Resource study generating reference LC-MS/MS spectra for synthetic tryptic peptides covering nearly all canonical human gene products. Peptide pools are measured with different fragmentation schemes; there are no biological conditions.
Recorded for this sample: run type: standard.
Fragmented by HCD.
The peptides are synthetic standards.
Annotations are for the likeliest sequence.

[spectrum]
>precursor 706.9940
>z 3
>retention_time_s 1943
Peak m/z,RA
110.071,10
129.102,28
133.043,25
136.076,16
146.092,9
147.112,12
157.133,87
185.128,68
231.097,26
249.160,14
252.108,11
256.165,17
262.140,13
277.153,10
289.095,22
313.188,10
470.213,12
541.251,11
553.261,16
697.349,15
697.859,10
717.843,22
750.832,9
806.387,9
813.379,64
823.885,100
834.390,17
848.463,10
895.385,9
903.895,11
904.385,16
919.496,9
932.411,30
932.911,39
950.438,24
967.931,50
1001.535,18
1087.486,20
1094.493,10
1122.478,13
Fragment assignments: immonium H at 110.071, y1-H2O at 129.102, immonium C(cam) at 133.043, immonium Y at 136.076, y1 at 147.112, a2 at 157.133, b2 at 185.128, b3 at 256.165, y2 at 262.140, internal AGC(cam) at 289.095, b4 at 313.188, y4 at 553.261, y11++ at 717.843, y6 at 813.379, y13++ at 823.885, y14-NH3++ at 895.385, y14++ at 903.895, y15++ at 932.411, y15++ 13C at 932.911, y7 at 950.438, y16++ at 967.931, y8 at 1087.486
Peptide: ALAGC(cam)PDSFLHHPYYQDK 99%
Elemental formula: C96H135N25O28S; Error: -1.3 ppm; Bonds covered: 11 of 17; Precursor neutral mass: 2117.960 Da